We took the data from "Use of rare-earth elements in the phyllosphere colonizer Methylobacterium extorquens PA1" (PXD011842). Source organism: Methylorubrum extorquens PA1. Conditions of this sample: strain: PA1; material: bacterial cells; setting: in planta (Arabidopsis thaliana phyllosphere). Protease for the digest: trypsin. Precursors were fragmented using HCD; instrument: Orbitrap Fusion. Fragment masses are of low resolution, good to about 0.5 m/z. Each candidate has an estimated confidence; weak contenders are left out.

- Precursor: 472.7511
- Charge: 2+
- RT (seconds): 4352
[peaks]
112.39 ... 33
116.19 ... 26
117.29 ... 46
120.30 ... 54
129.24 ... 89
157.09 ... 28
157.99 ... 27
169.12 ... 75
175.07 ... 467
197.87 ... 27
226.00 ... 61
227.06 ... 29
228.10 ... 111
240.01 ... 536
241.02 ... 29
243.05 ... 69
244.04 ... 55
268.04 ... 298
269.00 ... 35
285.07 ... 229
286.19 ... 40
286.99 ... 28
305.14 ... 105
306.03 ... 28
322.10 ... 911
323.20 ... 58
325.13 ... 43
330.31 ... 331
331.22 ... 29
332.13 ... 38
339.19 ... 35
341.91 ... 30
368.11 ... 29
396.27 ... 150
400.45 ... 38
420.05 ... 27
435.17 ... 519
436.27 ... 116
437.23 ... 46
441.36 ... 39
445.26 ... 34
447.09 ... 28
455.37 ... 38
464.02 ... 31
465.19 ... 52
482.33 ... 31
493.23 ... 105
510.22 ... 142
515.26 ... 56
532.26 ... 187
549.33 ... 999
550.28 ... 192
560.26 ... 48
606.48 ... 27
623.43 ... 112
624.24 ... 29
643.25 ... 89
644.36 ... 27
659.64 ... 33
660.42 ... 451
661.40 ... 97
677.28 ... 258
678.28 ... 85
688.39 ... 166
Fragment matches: 175.07 y1 +R, 322.10 y2 +F, 435.17 y3 +L, 549.33 y4 +N, 677.28 y5 +Q, 169.12 b2 +(pyro)-QG, 268.04 b3 +V, 396.27 b4 +Q, 510.22 b5 +N, 623.43 b6 +L, 157.09 y1-H2O, 305.14 y2-NH3, 532.26 y4-NH3, 493.23 b5-NH3, 240.01 a3, 436.27 y3 isotope, 550.28 y4 isotope, 624.24 b6 isotope, 678.28 y5 isotope
Sequences that fit:
#1 (pyro)-QGVQNLFR (99%)
Modifications: cyclisation to pyroglutamate on the N-terminus
Elemental formula: C42H65N13O12
Precursor error: +0.1 ppm
Matched intensity: 64%
Bond coverage: 6 of 7
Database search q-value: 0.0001
Observed mass: 943.488 Da
Residues whose order the peaks leave open: Q1-G2